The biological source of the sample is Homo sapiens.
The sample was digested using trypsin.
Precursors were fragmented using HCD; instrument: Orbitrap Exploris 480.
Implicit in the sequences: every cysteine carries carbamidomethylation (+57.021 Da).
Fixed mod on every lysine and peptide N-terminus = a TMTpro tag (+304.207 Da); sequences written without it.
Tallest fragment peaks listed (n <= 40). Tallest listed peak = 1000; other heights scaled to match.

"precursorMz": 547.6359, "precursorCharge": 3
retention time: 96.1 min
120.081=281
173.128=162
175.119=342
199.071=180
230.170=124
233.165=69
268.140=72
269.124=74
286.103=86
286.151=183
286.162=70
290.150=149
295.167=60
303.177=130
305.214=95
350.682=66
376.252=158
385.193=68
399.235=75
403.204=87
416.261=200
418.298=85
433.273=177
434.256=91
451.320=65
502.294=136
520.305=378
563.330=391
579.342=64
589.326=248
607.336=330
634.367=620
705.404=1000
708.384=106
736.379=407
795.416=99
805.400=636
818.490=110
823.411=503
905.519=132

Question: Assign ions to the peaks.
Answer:
y6	705.404
b6-H2O	805.400
y5	634.367
b6	823.411
b5	736.379
y4	563.330
b3	520.305
y1	175.119
b4	607.336
Imm-F	120.081
b4-H2O	589.326
y3	416.261
y2-NH3	286.151
b2	433.273
b1	376.252
internal AAF	290.150
b3-H2O	502.294
y8	905.519
y2	303.177
y7	818.490
a5	708.384
a6	795.416
tag ion	305.214
y3-NH3	399.235
a4	579.342

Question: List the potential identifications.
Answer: AGSSESIAAFIQR
Assignment confidence: almost certain

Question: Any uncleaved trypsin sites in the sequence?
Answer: No, none.